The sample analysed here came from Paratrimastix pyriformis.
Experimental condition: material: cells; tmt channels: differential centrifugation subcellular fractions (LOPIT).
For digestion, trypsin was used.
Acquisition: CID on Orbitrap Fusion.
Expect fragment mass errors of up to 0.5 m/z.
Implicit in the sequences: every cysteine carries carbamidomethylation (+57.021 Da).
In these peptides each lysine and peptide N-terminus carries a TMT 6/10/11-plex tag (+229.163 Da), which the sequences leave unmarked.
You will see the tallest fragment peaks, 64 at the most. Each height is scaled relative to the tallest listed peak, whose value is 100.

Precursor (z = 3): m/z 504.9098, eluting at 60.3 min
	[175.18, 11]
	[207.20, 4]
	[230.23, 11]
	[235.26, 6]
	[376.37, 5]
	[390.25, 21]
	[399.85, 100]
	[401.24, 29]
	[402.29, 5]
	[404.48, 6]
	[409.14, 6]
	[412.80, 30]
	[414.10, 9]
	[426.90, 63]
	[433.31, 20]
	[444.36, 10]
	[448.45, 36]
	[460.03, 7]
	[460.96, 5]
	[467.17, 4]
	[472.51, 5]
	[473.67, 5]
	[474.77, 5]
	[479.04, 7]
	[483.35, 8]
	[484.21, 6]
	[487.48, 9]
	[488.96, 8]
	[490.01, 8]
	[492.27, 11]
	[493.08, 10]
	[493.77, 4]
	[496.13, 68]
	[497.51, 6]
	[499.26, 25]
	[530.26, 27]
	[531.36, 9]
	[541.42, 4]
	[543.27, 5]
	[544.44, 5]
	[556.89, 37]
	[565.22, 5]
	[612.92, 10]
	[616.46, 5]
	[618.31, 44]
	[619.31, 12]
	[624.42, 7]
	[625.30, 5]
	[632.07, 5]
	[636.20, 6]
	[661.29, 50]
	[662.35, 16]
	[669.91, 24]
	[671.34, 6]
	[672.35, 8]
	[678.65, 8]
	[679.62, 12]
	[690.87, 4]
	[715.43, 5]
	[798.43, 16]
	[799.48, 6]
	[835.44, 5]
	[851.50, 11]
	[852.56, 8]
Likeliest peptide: CDLPHMEPER (near certain, 99%)
Modifications: only the fixed ones | Chemical formula: C60[13C]4H102N17[15N]O20S2 | Protein match: Arf/Sar family (PAPYR_5737, A0ABQ8UMG8) | Position in protein: 128-137
Matched peaks:
	[175.18, 11] [y1]
	[207.20, 4] [?]
	[230.23, 11] [?]
	[235.26, 6] [?]
	[376.37, 5] [?]
	[390.25, 21] [b1]
	[399.85, 100] [y6²⁺]
	[401.24, 29] [y3]
	[402.29, 5] [y3 13C]
	[404.48, 6] [?]
	[409.14, 6] [?]
	[412.80, 30] [?]
	[414.10, 9] [?]
	[426.90, 63] [b5²⁺]
	[433.31, 20] [?]
	[444.36, 10] [?]
	[448.45, 36] [y7²⁺]
	[460.03, 7] [?]
	[460.96, 5] [?]
	[467.17, 4] [?]
	[472.51, 5] [?]
	[473.67, 5] [?]
	[474.77, 5] [?]
	[479.04, 7] [?]
	[483.35, 8] [b6-H2O²⁺]
	[484.21, 6] [?]
	[487.48, 9] [?]
	[488.96, 8] [?]
	[490.01, 8] [?]
	[492.27, 11] [b6²⁺]
	[493.08, 10] [?]
	[493.77, 4] [?]
	[496.13, 68] [?]
	[497.51, 6] [?]
	[499.26, 25] [p-H2O³⁺]
	[530.26, 27] [y4]
	[531.36, 9] [y4 13C]
	[541.42, 4] [?]
	[543.27, 5] [?]
	[544.44, 5] [?]
	[556.89, 37] [b7²⁺]
	[565.22, 5] [?]
	[612.92, 10] [?]
	[616.46, 5] [?]
	[618.31, 44] [b3]
	[619.31, 12] [b3 13C]
	[624.42, 7] [?]
	[625.30, 5] [?]
	[632.07, 5] [?]
	[636.20, 6] [?]
	[661.29, 50] [y5]
	[662.35, 16] [y5 13C]
	[669.91, 24] [b9²⁺]
	[671.34, 6] [?]
	[672.35, 8] [?]
	[678.65, 8] [?]
	[679.62, 12] [?]
	[690.87, 4] [?]
	[715.43, 5] [b4]
	[798.43, 16] [y6]
	[799.48, 6] [y6 13C]
	[835.44, 5] [?]
	[851.50, 11] [?]
	[852.56, 8] [?]